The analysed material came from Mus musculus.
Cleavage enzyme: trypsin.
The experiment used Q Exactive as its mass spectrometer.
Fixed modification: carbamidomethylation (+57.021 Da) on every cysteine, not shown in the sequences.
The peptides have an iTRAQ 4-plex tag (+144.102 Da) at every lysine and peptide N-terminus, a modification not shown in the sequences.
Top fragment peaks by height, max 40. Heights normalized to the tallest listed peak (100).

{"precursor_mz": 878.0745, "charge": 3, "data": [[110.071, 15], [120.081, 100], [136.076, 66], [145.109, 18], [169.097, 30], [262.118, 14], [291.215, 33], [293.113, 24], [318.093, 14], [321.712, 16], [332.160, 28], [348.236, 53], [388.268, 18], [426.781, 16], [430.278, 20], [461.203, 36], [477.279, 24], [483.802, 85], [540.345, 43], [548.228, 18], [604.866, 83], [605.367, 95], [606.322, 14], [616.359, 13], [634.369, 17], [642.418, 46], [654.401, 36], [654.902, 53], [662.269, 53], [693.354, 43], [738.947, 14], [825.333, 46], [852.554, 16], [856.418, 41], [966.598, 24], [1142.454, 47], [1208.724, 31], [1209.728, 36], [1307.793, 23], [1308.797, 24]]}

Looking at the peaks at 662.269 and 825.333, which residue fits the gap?
Between the peaks lies a gap of 163.064, matching tyrosine (Y), for which the residue mass is 163.063.

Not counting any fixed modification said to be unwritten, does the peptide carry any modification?
The answer is no.

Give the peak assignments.
- 291.215: y1
- 348.236: y2
- 477.279: y3
- 606.322: y4
- 693.354: y5
- 856.418: y6
- 548.228: b3
- 662.269: b4
- 825.333: b5
- 1142.454: b8
- 120.081: imm(F)
- 136.076: imm(Y)
- 145.109: cleaved tag

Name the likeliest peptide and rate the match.
CNENYTTDFIFNLYSEEGK
Reliability: secure

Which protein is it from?
ATP-dependent 6-phosphofructokinase, muscle type (Pfkm, P47857), residues 631 to 649.

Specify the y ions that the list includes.
y1, y2, y3, y4, y5 and y6.

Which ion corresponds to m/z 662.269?
The peak at m/z 662.269 is assigned to b4, which represents the first 4 residues (CNEN), charge 1+.